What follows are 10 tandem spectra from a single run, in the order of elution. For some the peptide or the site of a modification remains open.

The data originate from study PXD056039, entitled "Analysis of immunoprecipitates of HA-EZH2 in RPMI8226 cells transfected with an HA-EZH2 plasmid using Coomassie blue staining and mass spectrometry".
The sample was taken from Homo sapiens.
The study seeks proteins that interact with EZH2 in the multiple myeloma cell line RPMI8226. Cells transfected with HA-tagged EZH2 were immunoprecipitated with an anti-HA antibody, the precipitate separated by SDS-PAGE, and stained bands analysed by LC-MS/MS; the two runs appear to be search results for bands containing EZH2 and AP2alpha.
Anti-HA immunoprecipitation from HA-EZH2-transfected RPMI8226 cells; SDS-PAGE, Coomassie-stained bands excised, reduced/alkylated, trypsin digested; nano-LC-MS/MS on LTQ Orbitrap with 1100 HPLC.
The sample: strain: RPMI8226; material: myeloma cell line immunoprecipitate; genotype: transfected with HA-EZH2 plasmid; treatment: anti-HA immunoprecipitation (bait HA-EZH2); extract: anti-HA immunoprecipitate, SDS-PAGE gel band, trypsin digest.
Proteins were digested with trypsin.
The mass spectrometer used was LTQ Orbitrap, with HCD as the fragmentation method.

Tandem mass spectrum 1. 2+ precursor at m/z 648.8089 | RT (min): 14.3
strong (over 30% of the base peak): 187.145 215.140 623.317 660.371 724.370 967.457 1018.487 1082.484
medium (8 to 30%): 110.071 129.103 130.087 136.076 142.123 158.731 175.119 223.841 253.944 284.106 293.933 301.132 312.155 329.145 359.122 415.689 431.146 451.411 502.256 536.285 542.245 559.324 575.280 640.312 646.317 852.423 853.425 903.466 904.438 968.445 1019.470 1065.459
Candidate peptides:
#1 LTDN(+0.98)QTSTM(+15.99)IR: 75%
#2 LTDNQ(+0.98)TSTM(+15.99)IR: 20%
The site of the modification is ambiguous.
Measured neutral mass: 1295.603 Da
Peak annotations, taking the likeliest candidate:
- 175.119: y1
- 187.145: a2
- 215.140: b2
- 312.155: b3-H2O
- 359.122: internal DN(+0.98)Q
- 536.285: y4
- 559.324: y5-CH4SO
- 623.317: y5
- 660.371: y6-CH4SO
- 724.370: y6
- 852.423: y7
- 967.457: y8
- 1018.487: y9-CH4SO
- 1065.459: y9-NH3
- 1082.484: y9

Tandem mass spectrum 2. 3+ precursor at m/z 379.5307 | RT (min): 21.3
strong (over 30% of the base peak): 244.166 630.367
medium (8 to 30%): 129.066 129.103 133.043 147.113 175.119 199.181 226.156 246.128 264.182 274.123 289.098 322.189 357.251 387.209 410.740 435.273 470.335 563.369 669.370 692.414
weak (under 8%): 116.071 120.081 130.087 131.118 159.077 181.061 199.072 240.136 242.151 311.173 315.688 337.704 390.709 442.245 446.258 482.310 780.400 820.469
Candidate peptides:
#1 EDAGAEKIFR via the M+1 peak: 99%
Mods: none | Formula: C49H78N14O17 | Cleavages seen: 7 of 9 | Measured neutral mass: 1135.570 Da (M+1 peak) | Order not shown by the fragments: E1-D2, G4-A5
Peak annotations:
- 120.081: imm. F
- 175.119: y1
- 322.189: y2
- 337.704: y5-H2O 2+
- 410.740: y7 2+
- 435.273: y3
- 446.258: y8 2+
- 563.369: y4
- 692.414: y5
- 820.469: y7

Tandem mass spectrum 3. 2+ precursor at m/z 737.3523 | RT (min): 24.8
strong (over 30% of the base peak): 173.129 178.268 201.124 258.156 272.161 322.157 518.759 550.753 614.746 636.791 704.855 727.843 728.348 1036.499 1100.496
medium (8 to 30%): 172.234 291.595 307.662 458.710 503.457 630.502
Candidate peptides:
#1 TVATPSHGVWDM(+15.99)R via the M+1 peak: 99%
Mods: oxidation on M12 | Formula: C63H97N19O20S | Cleavages seen: 5 of 12 | Measured neutral mass: 1472.690 Da (M+1 peak) | Order not shown by the fragments: T1-V2, P5-S6, H7-D11, M12-R13
Peak annotations:
- 173.129: a2
- 201.124: b2
- 258.156: y2-CH4SO
- 272.161: b3
- 322.157: y2
- 458.710: y7 2+
- 550.753: y9 2+
- 636.791: y11 2+
- 704.855: parent-CH4SO 2+
- 727.843: parent-H2O 2+
- 728.348: parent-H2O 2+ iso1
- 1036.499: y9-CH4SO
- 1100.496: y9

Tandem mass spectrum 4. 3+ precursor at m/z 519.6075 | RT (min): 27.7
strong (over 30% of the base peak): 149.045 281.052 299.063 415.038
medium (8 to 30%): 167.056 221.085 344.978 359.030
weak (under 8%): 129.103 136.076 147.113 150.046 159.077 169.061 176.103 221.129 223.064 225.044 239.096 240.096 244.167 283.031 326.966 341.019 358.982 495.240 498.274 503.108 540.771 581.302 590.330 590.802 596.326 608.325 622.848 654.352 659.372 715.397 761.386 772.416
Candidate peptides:
#1 TFKVDDM(+15.99)LSKVEK via the M+1 peak: 35%
Measured neutral mass: 1555.801 Da (M+1 peak)
Peak annotations:
- 129.103: y1-H2O
- 147.113: y1
- 221.129: a2
- 540.771: y9 2+
- 581.302: y10-H2O 2+
- 654.352: y11 2+

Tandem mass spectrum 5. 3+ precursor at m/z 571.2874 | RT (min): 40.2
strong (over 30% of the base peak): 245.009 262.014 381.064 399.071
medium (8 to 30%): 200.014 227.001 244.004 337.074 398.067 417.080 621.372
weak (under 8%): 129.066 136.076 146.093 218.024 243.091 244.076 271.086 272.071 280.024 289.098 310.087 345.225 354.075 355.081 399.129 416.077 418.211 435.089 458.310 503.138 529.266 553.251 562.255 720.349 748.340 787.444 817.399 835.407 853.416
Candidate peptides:
#1 KYVDENPLYEERR via the M+1 peak: 40%
Measured neutral mass: 1710.840 Da (M+1 peak)
Peak annotations:
- 136.076: imm. Y

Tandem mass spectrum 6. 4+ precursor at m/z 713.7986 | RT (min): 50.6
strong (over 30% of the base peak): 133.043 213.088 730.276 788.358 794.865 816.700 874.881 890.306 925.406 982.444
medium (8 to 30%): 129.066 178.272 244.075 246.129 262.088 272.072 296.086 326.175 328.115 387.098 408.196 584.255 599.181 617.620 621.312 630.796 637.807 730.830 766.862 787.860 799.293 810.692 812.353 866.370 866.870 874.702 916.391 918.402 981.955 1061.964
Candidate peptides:
#1 EC(+57.02)DPDLC(+57.02)LTC(+57.02)GAADHWDSKNVSC(+71.04)K: 35%
Measured neutral mass: 2851.165 Da
Peak annotations:
- 129.066: internal GA
- 133.043: imm. C(cam)
- 213.088: internal DP
- 262.088: a2
- 272.072: b2-H2O
- 326.175: internal PDL
- 328.115: internal DPD
- 387.098: b3-H2O
- 408.196: y3
- 599.181: b5-H2O
- 621.312: y5
- 637.807: y10 2+
- 730.276: b6
- 730.830: y12 2+
- 794.865: y14 2+
- 816.700: y21 3+
- 866.370: y15-NH3 2+
- 874.881: y15 2+
- 890.306: b7
- 916.391: y16-H2O 2+
- 925.406: y16 2+
- 981.955: y17 2+
- 1061.964: y18 2+

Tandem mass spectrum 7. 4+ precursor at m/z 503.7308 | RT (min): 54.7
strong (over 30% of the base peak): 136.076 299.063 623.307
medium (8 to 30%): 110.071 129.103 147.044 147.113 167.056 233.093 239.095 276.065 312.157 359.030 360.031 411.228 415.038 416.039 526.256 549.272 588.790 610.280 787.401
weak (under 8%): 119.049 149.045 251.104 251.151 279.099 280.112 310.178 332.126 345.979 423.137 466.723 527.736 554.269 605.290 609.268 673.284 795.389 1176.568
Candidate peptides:
#1 YDC(+57.02)FLHPFHATPN(+0.98)TYK: 99%
Mods: carbamidomethylation on C3 and deamidation on N13 | Formula: C94H126N22O26S | Precursor error: +0.3 ppm | Cleavages seen: 10 of 15 | Measured neutral mass: 2010.894 Da | Order not shown by the fragments: Y1-D2, F4-H6, P7-F8, A10-T11
Peak annotations:
- 110.071: imm. H
- 129.103: y1-H2O
- 136.076: imm. Y
- 147.113: y1
- 251.104: a2
- 251.151: internal LH
- 276.065: internal DC(+57.02)
- 279.099: b2
- 310.178: y2
- 312.157: y5 2+
- 411.228: y3
- 423.137: internal DC(+57.02)F
- 466.723: y8 2+
- 526.256: y4
- 588.790: y10 2+
- 605.290: y5-H2O
- 609.268: b9 2+
- 623.307: y5
- 787.401: y13 2+
- 795.389: y7
- 1176.568: y10

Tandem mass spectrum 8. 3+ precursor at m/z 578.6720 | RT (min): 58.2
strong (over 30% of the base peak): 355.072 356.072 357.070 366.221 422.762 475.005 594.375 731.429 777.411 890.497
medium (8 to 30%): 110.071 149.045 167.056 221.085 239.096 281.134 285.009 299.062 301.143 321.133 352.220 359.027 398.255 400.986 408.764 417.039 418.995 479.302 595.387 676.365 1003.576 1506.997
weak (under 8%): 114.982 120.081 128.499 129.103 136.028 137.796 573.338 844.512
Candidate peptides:
#1 RIQPVHILTSVS(+27.99)SLR: 35%
#2 RIQPVHILTSVSS(+27.99)LR: 35%
#3 RIQPVHILTS(+27.99)VSSLR: 20%
The site of the modification is ambiguous.
Measured neutral mass: 1732.994 Da
Peak annotations, taking the likeliest candidate:
- 110.071: imm. H
- 366.221: b6 2+
- 398.255: b3
- 422.762: b7 2+
- 479.302: b8 2+
- 573.338: b10 2+
- 594.375: b5
- 676.365: y6
- 731.429: b6
- 777.411: y7
- 844.512: b7
- 890.497: y8
- 1003.576: y9

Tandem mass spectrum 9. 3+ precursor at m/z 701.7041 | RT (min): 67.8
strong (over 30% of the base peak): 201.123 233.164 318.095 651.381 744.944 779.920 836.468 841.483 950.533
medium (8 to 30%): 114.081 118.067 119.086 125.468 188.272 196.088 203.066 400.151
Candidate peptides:
#1 SDDILEEGEKNLGNIKVTK via the M+1 peak: 60%
Measured neutral mass: 2102.090 Da (M+1 peak)
Peak annotations:
- 201.123: internal VT
- 203.066: b2
- 318.095: b3
- 779.920: y14 2+
- 836.468: y15 2+
- 950.533: y17 2+

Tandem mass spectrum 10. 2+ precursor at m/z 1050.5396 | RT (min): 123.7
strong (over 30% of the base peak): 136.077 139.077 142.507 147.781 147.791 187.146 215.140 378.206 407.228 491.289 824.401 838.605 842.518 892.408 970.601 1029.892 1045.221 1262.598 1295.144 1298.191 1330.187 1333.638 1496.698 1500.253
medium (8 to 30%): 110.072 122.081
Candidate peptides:
#1 TLYLLYAQLEEEW(+31.99)GLAR: 35%
Measured neutral mass: 2099.065 Da
Peak annotations:
- 136.077: imm. Y
- 187.146: a2
- 215.140: b2
- 378.206: b3
- 491.289: b4
- 892.408: y7
- 1262.598: y10
- 1333.638: y11
- 1496.698: y12